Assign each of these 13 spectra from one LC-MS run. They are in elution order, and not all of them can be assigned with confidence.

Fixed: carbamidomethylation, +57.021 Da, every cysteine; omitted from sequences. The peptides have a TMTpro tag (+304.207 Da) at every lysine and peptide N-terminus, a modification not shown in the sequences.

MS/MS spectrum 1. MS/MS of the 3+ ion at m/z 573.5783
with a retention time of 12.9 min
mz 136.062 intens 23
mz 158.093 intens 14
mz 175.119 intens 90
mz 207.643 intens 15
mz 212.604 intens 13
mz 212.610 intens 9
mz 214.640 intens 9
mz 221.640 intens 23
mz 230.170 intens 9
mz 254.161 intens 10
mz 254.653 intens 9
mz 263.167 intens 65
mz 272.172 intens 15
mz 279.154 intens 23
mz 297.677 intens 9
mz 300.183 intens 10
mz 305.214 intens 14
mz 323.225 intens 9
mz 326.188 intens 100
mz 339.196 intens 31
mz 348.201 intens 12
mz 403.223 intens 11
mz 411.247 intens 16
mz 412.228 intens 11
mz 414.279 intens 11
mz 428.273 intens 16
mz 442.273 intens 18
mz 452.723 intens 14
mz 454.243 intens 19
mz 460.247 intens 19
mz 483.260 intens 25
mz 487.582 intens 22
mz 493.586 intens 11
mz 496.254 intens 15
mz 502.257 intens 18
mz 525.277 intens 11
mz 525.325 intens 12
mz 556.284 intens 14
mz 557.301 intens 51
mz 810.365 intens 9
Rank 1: not identified

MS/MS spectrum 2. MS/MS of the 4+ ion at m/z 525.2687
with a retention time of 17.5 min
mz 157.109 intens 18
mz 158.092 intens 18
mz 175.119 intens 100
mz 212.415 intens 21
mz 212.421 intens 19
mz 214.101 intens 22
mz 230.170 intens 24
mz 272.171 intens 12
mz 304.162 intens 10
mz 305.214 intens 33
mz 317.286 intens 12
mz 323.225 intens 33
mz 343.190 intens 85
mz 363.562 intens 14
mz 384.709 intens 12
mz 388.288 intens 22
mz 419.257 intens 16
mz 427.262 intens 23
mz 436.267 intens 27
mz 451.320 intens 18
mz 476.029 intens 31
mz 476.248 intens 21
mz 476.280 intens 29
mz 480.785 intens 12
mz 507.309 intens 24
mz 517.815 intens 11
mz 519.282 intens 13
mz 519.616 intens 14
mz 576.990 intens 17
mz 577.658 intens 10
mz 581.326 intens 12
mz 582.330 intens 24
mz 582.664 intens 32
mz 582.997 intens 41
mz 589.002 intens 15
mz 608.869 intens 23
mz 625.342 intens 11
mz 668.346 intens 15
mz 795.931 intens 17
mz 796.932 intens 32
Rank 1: NNKS(+79.97)VT(+79.97)PQRER selected as M+1
Confidence: 99%
Competing matches: n/a
Labelled peaks: y1 (175.119) | y5^2+ (343.190) | intact tag (305.214) | y1-H2O (157.109) | y1-NH3 (158.092) | b1 (419.257) | y5-NH3 (668.346) | y6-H3PO4^2+ (384.709) | b4-H3PO4^2+ (517.815) | y2 (304.162)

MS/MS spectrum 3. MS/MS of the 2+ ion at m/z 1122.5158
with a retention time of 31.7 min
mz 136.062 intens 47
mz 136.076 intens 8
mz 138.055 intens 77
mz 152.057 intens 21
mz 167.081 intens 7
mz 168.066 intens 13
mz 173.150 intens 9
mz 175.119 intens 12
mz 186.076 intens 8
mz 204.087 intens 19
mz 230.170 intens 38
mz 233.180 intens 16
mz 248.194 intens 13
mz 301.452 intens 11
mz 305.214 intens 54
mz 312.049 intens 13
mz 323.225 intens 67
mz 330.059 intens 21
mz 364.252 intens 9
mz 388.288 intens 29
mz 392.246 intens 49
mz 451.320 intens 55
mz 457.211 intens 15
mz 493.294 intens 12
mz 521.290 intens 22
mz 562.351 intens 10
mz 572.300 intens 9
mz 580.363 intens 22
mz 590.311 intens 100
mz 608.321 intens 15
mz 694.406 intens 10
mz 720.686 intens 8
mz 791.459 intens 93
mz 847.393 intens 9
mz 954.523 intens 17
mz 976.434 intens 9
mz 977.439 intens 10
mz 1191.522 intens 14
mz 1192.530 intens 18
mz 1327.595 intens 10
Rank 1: SES(+79.97)PCESQYPNEK selected as M+1
Confidence: 80%
Competing matches: SESPCES(+79.97)QYPNEK selected as M+1 (confidence 20%)
Labelled peaks under the best match: b3-H3PO4 (590.311) | y4 (791.459) | y1 (451.320) | intact tag (305.214) | b1 (392.246) | y2 (580.363) | b2 (521.290) | b8-H3PO4 M+1 (1192.530) | y5 (954.523) | b8-H3PO4 (1191.522) | a2 (493.294) | y2-H2O (562.351) | b6-H3PO4 M+1 (977.439) | y3 (694.406) | b5-H3PO4 (847.393) | b6-H3PO4 (976.434) | a1 (364.252) | imm(Y) (136.076)

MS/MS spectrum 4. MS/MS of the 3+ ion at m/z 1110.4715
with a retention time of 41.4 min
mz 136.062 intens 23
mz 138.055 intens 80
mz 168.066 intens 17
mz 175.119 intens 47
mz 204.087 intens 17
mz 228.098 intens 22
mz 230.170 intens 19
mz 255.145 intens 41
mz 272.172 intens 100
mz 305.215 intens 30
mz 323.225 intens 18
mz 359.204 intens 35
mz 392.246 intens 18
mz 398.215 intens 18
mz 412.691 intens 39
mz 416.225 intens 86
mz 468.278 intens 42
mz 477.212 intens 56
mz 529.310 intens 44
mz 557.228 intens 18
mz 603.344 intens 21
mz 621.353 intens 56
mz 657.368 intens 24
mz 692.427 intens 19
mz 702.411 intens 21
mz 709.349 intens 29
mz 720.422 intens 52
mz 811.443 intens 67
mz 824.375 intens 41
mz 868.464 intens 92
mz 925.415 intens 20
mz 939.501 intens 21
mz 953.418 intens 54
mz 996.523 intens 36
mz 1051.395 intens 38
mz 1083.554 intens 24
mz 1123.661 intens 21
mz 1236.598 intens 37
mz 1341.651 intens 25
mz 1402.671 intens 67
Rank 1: YGS(+79.97)DDECSSASASSAGAGSNSGAGPGGALGSPR selected as M+1
Confidence: 98%
Competing matches: n/a
Labelled peaks: y2 (272.172) | y10 (868.464) | y4 (416.225) | y9 (811.443) | b6-H3PO4 (953.418) | y1 (175.119) | y5 (529.310) | b1 (468.278) | b5-H3PO4 (824.375) | y2-NH3 (255.145) | b6 (1051.395) | y12 (996.523) | y3 (359.204) | intact tag (305.215) | b4-H3PO4 (709.349) | y16 (1341.651) | y7 (657.368) | y13 (1083.554) | y11 (939.501) | y4-H2O (398.215)

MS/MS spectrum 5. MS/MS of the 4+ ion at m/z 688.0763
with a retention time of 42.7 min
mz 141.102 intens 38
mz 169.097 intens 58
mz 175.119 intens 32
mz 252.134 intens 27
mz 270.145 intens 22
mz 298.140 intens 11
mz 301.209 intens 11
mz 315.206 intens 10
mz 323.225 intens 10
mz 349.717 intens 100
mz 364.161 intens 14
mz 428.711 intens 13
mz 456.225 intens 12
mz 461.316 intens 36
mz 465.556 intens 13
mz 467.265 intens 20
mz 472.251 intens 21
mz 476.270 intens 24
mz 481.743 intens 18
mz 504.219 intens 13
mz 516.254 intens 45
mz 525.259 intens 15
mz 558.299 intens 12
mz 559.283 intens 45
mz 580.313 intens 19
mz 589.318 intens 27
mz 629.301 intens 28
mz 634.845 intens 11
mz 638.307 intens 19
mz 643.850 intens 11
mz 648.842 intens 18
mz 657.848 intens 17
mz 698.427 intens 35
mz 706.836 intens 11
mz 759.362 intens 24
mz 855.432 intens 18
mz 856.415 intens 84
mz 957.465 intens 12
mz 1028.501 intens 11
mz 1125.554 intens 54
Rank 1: RPAS(+79.97)PS(+79.97)SPEHLPATPAESPAQR selected as M+2
Confidence: 15%
Competing matches: RPAS(+79.97)PSS(+79.97)PEHLPATPAESPAQR selected as M+2 (confidence 10%)
Labelled peaks under the best match: b4-H3PO4^2+ (349.717) | b1 (461.316) | b4-H3PO4 (698.427) | y1 (175.119) | PAT-H2O internal (252.134) | PAT internal (270.145) | b9-H3PO4^2+ (638.307) | b6-H3PO4^2+ (481.743) | y8 (855.432) | b7-H3PO4^2+ (525.259) | PEH internal (364.161) | b10^3+ (504.219) | y5 (558.299) | PAE internal (298.140) | b10-H3PO4^2+ (706.836) | b3^2+ (315.206)

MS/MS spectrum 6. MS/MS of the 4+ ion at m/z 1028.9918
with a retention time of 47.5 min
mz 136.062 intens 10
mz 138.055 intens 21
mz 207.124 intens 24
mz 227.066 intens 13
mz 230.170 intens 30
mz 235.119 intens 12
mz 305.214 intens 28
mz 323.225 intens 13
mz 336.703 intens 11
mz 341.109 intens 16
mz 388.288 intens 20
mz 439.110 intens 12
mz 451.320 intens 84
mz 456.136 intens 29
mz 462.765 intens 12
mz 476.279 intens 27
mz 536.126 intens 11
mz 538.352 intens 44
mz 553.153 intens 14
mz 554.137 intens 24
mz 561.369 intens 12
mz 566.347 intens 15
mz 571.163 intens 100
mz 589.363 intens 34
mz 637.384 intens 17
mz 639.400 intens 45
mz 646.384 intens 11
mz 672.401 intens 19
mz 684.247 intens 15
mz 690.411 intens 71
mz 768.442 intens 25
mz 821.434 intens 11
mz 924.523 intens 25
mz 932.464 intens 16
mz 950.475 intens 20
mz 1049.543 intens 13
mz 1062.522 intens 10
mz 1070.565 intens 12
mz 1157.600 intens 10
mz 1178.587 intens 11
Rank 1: GNLTPHPAACDKDGQTDS(+79.97)AAEESSSQETSK selected as M+2
Confidence: 55%
Competing matches: GNLTPHPAACDKDGQT(+79.97)DSAAEESSSQETSK selected as M+2 (confidence 30%)
Labelled peaks under the best match: y1 (451.320) | b4 (690.411) | y3 (639.400) | y2 (538.352) | b3 (589.363) | intact tag (305.214) | b2 (476.279) | y4 (768.442) | b6 (924.523) | PH-CO internal (207.124) | b4-H2O (672.401) | a3 (561.369) | b6^2+ (462.765) | PH internal (235.119) | y7 (1070.565) | y8 (1157.600)

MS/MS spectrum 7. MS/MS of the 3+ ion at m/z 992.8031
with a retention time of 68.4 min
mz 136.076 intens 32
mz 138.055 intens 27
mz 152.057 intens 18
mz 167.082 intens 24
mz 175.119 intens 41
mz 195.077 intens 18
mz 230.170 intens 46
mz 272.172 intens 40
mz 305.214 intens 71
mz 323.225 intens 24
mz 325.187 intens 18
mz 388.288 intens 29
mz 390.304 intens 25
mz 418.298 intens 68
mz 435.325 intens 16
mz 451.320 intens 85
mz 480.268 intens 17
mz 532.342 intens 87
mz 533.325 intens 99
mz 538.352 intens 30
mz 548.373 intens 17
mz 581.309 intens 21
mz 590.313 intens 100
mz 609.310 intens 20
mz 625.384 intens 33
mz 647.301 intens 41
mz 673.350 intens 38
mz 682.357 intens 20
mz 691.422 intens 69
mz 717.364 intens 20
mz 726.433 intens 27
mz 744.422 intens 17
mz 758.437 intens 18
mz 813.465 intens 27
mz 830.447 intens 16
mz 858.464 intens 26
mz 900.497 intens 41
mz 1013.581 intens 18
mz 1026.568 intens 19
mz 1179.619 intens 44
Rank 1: LDHS(+79.97)RSNT(+79.97)PS(+79.97)PLNLSSTSSK
Confidence: 35%
Competing matches: LDHSRS(+79.97)NT(+79.97)PS(+79.97)PLNLSSTSSK (confidence 25%); LDHS(+79.97)RS(+79.97)NT(+79.97)PSPLNLSSTSSK (confidence 20%); LDHS(+79.97)RS(+79.97)NTPS(+79.97)PLNLSSTSSK (confidence 10%)
Labelled peaks under the best match: b2 (533.325) | y1 (451.320) | intact tag (305.214) | b1 (418.298) | y6 (900.497) | y3 (625.384) | y2 (538.352) | y4 (726.433) | y5 (813.465) | a1 (390.304) | y7 (1013.581) | PLN internal (325.187)

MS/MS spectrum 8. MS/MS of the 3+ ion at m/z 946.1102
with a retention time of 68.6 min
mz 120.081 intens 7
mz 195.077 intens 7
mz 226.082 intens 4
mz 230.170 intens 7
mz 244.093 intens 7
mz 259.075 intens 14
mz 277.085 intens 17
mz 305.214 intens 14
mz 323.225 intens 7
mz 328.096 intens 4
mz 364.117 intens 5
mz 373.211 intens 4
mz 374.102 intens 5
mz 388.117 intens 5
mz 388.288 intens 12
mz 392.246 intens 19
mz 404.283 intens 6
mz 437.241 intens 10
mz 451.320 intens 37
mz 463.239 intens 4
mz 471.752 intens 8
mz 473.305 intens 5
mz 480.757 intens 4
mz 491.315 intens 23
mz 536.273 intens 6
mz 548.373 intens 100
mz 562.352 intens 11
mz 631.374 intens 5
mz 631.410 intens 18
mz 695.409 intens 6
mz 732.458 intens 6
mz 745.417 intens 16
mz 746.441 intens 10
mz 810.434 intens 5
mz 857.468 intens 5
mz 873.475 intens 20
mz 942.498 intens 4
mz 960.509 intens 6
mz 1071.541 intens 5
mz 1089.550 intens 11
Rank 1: SVAS(+79.97)NQSEMEYSSLQDM(+15.99)PK selected as M+1
Confidence: 98%
Competing matches: n/a
Labelled peaks: y2 (548.373) | y1 (451.320) | b2 (491.315) | b6-H3PO4 (873.475) | b1 (392.246) | y3-CH4SO (631.410) | b5-H3PO4 (745.417) | intact tag (305.214) | b8-H3PO4 (1089.550) | b3 (562.352) | y4-CH4SO (746.441) | QD internal (244.093) | b7-H3PO4 (960.509) | y3 (695.409) | b4-H3PO4 (631.374) | y4 (810.434) | b2-H2O (473.305)

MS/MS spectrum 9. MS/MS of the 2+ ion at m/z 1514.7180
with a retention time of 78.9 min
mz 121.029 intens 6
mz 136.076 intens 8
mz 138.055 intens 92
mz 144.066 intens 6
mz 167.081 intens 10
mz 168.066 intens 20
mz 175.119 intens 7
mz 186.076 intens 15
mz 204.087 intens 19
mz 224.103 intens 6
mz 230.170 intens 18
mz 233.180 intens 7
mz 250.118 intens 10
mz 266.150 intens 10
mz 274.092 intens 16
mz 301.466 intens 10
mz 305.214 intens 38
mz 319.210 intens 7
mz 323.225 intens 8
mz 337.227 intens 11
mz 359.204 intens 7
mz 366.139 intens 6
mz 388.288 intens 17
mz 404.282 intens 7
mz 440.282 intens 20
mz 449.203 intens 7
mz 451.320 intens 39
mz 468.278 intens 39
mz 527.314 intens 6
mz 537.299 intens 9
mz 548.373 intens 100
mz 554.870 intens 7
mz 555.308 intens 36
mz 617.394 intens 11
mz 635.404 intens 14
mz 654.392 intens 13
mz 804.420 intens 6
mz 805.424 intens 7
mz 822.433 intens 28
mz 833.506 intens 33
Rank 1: YSPTS(+79.97)PTYSPTSPVYT(+79.97)PTSPK selected as M+2
Confidence: 35%
Competing matches: YSPTS(+79.97)PTYSPTS(+79.97)PVYTPTSPK selected as M+2 (confidence 10%); YSPTS(+79.97)PTYS(+79.97)PTSPVYTPTSPK selected as M+2 (confidence 5%)
Labelled peaks under the best match: y2 (548.373) | y1 (451.320) | b1 (468.278) | intact tag (305.214) | b2 (555.308) | y5 (833.506) | b5-H3PO4 (822.433) | a1 (440.282) | y3 (635.404) | y3-H2O (617.394) | b2-H2O (537.299) | imm(Y) (136.076) | PTYS internal (449.203) | a2 (527.314)

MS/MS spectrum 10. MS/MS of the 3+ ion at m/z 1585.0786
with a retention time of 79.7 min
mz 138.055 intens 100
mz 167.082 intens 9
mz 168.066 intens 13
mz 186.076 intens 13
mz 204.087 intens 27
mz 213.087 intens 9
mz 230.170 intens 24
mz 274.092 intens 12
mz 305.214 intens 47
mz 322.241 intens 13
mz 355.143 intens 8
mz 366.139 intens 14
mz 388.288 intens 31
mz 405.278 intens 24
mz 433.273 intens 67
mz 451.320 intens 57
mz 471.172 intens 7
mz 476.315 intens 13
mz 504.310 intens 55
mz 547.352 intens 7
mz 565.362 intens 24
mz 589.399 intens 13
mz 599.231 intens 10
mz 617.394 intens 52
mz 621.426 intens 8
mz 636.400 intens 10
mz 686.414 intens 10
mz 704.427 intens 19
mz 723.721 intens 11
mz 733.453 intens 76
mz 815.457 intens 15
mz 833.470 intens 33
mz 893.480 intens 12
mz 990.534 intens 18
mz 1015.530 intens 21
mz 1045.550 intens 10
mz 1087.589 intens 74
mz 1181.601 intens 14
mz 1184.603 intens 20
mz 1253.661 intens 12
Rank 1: QAISEPDEEQLEDEELQPCQNKT(+79.97)PS(+79.97)PPCPANK selected as M+2
Confidence: 85%
Competing matches: n/a
Labelled peaks: y4 (733.453) | y7 (1087.589) | b1 (433.273) | y1 (451.320) | b2 (504.310) | b3 (617.394) | intact tag (305.214) | b5 (833.470) | a1 (405.278) | y2 (565.362) | b4 (704.427) | y6 (990.534) | b5-H2O (815.457) | a3 (589.399) | a2 (476.315) | y9-H3PO4 (1253.661) | y5 (893.480) | PDEEQ internal (599.231) | b7 (1045.550) | b4-H2O (686.414) | y3 (636.400) | PD internal (213.087) | PPC internal (355.143) | EPDE internal (471.172) | y2-H2O (547.352)

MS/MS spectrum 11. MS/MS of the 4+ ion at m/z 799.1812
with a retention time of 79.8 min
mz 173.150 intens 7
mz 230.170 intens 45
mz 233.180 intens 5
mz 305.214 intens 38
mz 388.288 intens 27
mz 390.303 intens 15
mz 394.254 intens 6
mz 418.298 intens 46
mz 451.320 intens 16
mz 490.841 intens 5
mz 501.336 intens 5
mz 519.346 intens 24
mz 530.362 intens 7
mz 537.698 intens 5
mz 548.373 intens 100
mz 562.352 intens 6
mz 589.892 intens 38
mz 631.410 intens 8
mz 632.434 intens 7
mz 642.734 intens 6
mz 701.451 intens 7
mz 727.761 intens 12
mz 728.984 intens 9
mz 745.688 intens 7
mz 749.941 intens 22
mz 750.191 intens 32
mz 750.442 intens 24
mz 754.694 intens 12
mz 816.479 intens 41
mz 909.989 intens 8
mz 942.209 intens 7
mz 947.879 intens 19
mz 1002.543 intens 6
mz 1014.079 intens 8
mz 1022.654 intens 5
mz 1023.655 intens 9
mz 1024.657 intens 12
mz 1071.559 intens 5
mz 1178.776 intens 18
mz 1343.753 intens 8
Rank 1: LTLS(+79.97)DGES(+79.97)GEEKPTKPK selected as M+1
Confidence: 95%
Competing matches: n/a
Labelled peaks: y2 (548.373) | b1 (418.298) | b5-H3PO4 (816.479) | y5^2+ (589.892) | intact tag (305.214) | b2 (519.346) | y5 (1178.776) | y1 (451.320) | a1 (390.303) | KPT internal (631.410) | y2-H2O (530.362) | b4-H3PO4 (701.451) | b3 (632.434) | EK internal (562.352) | b7-H3PO4 (1002.543) | y9^3+ (642.734) | y6^3+ (537.698) | y3^2+ (490.841) | b2-H2O (501.336)

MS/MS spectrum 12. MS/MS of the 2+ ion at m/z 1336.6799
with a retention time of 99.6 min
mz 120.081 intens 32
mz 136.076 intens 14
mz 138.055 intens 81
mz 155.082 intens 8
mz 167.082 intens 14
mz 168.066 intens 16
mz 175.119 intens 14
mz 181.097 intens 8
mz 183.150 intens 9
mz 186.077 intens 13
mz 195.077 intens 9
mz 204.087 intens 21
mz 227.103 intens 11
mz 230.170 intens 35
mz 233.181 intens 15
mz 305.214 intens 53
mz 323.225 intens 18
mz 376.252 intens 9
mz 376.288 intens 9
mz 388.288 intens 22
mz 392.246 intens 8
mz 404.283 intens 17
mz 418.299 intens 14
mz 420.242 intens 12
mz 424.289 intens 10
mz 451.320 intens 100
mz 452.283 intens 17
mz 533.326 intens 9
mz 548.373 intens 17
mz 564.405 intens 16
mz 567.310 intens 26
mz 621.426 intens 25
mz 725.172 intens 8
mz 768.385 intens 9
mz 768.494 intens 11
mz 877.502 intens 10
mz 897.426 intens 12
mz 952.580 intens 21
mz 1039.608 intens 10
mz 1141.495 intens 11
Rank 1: FDSNEEDTASVFAPSFGLK selected as M+3
Confidence: 90%
Competing matches: n/a
Labelled peaks: y1 (451.320) | intact tag (305.214) | imm(F) (120.081) | b2 (567.310) | y3 (621.426) | y6 (952.580) | b1 (452.283) | y2 (564.405) | b5 (897.426) | b7 (1141.495) | y4 (768.494) | a1 (424.289) | b4 (768.385)

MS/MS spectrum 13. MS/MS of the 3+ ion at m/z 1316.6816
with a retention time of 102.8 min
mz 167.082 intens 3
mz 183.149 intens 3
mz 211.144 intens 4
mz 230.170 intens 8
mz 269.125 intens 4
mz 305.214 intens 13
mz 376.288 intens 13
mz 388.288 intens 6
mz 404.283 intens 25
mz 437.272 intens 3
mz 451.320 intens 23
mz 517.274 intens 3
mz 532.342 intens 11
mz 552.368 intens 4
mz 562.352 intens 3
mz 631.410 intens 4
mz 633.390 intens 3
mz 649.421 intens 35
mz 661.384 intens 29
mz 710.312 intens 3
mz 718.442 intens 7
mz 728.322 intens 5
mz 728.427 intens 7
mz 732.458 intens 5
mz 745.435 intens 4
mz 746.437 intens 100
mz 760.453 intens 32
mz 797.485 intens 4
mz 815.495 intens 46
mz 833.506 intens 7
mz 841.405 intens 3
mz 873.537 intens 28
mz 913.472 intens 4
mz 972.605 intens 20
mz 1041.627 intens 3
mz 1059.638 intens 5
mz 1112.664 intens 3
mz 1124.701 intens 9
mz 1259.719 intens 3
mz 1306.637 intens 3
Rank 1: VQEVLVSAEEETEHPGNSATEALPLVPS(+79.97)PTK selected as M+1
Confidence: 99%
Competing matches: n/a
Labelled peaks: y5-H3PO4 (815.495) | y3 (649.421) | b4 (760.453) | b3 (661.384) | b5 (873.537) | b1 (404.283) | y1 (451.320) | b6 (972.605) | a1 (376.288) | intact tag (305.214) | b2 (532.342) | y8-H3PO4 (1124.701) | y4-H3PO4 (718.442) | b7 (1059.638) | a4 (732.458) | y2 (552.368) | y3-H2O (631.410) | LP internal (211.144) | y5 (913.472) | PGN internal (269.125) | a3 (633.390) | b22^2+ (1306.637) | LP-CO internal (183.149) | b9 (1259.719) | b8-H2O (1112.664) | b7-H2O (1041.627)

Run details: Sample from Mus musculus. Conditions of this sample: run type: fraction series; material: leukemia cells from xenograft; health: CRLF2-rearranged Ph-like B-cell acute lymphoblastic leukemia; treatment: ruxolitinib in vivo; extract: TiO2 phosphopeptide enrichment; mixed channels: ruxolitinib 0, 3, 7, 28, 56 days in two xenograft models; fraction: 16. The proteins underwent trypsin digestion. Note that the data were acquired on Q Exactive HF with HCD fragmentation.